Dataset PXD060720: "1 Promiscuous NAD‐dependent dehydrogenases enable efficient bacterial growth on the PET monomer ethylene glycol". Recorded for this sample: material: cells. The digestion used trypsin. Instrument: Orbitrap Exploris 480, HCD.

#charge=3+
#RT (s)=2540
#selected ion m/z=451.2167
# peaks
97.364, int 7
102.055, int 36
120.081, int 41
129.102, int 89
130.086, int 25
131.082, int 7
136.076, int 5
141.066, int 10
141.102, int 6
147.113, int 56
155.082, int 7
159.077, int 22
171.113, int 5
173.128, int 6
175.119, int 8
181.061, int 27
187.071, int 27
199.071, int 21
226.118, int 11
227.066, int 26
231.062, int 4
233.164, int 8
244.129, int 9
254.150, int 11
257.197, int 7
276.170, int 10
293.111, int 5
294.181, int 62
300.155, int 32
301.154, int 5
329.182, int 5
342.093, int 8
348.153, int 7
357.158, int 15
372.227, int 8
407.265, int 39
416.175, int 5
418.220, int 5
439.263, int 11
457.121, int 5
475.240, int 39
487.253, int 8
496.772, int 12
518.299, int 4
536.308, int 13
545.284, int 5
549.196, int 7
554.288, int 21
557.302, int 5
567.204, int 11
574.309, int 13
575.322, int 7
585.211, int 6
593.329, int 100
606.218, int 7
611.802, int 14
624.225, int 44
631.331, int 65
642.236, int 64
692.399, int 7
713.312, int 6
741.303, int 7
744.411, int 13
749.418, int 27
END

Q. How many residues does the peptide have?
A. 12 residues long.

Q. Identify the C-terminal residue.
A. Lysine (K)

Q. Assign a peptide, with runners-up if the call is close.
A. EDDDKGVGELFK
Probability correct: 0.99

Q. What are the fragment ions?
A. {"102.055": "a(1)", "120.081": "Imm-F", "129.102": "y(1)-H2O", "130.086": "y(1)-NH3", "147.113": "y(1)", "187.071": "int GE", "227.066": "b(2)-H2O", "231.062": "int DD", "244.129": "int DK", "276.170": "y(2)-H2O", "293.111": "b(5)-H2O++", "294.181": "y(2)", "300.155": "int GEL", "342.093": "b(3)-H2O", "407.265": "y(3)", "416.175": "int DDKG", "439.263": "y(8)++", "457.121": "b(4)-H2O", "496.772": "y(9)++", "518.299": "y(4)-H2O", "536.308": "y(4)", "545.284": "y(10)-H2O++", "554.288": "y(10)++", "575.322": "y(5)-H2O", "585.211": "b(5)-H2O", "593.329": "y(5)", "611.802": "y(11)++", "642.236": "b(6)-H2O", "692.399": "y(6)", "741.303": "b(7)-H2O", "749.418": "y(7)"}
Likely co-fragmented peptide: ASLGVGWGR [z=2] - b(2) 159.077, y(1) 175.119, b(4) 329.182, y(3) 418.220, y(4) 475.240, y(5) 574.309, y(6) 631.331, y(7) 744.411